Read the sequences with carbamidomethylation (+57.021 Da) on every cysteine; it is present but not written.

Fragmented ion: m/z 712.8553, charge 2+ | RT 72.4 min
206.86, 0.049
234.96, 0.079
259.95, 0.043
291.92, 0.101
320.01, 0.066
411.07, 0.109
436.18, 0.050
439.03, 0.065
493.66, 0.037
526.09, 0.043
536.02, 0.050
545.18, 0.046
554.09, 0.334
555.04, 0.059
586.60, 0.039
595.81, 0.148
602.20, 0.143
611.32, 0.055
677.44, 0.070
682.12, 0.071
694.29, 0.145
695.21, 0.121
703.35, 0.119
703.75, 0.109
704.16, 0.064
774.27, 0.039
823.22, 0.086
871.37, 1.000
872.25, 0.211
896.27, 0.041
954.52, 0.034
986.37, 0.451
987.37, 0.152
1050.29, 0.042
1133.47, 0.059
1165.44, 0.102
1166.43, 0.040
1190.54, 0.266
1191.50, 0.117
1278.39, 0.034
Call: AYGFDPATGGLDLK, 0.99
Mods: none
Formula: C65H97N15O21
Intensity explained: 90%
Bond coverage: 12 of 13
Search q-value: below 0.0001
Measured neutral mass: 1423.696 Da
Identified fragments:
259.95	y2 +LK
545.18	y5 +GLD
602.20	y6 +G
703.35	y7 +T
774.27	y8 +A
871.37	y9 +P
436.18	y9²⁺
986.37	y10 +D
493.66	y10²⁺
1133.47	y11 +F
1190.54	y12 +G
595.81	y12²⁺
677.44	y13²⁺ +Y
234.96	b2 +AY
291.92	b3 +G
439.03	b4 +F
554.09	b5 +D
823.22	b8 +PAT
1050.29	b11 +GGL
1165.44	b12 +D
1278.39	b13 +L
536.02	b5-H2O
206.86	a2
411.07	a4
526.09	a5
694.29	a7
703.75	prec-H2O²⁺
555.04	b5 M+1
872.25	y9 M+1
987.37	y10 M+1
1166.43	b12 M+1
1191.50	y12 M+1

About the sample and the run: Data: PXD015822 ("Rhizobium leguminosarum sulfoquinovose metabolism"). The sample analysed here came from Rhizobium cf. leguminosarum. The study examines how Rhizobium leguminosarum metabolises sulfoquinovose by comparing whole-cell proteomes of cultures grown with and without sulfoquinovose. Five biological replicates per growth condition were analysed by label-free quantification. Sample details: material: whole cell lysate; treatment: sulfoquinovose. Proteins were digested with trypsin. Fragmentation: CID; instrument: LTQ Orbitrap Elite. Fragment m/z values are accurate only to about 0.5.